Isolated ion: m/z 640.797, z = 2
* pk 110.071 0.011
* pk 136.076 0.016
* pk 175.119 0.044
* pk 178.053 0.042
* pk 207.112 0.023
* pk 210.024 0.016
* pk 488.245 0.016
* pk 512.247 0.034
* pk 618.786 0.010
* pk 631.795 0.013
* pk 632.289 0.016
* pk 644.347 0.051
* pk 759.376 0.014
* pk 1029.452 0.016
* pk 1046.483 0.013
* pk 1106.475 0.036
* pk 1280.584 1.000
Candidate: SFGTEDRPTDR - 0.99
PTMs: none | Calculated mass: 1279.5793 Da | Share of listed intensity explained: 91% | Bond coverage: 5 of 10 | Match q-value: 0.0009 | Residues whose order the peaks leave open: S1-F2, G3-E5, P8-D10
Fragment ions: y1 at 175.119, a2 at 207.112, y4 at 488.245, precursor-H2O++ at 631.795, precursor-NH3++ at 632.289, y5 at 644.347, y6 at 759.376, y9-NH3 at 1029.452, y9 at 1046.483, b10 at 1106.475, precursor at 1280.584

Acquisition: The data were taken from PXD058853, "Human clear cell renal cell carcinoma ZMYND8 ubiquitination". The sample derives from Homo sapiens. Sample details: strain: HEK293T; material: cell lysate immunoprecipitate; genotype: overexpression of tagged ZMYND8, ubiquitin and SPOP. The digest was prepared with trypsin. Instrument: LTQ Orbitrap Elite. Processing: isotope clusters collapsed and converted to charge 1; other peaks left as measured.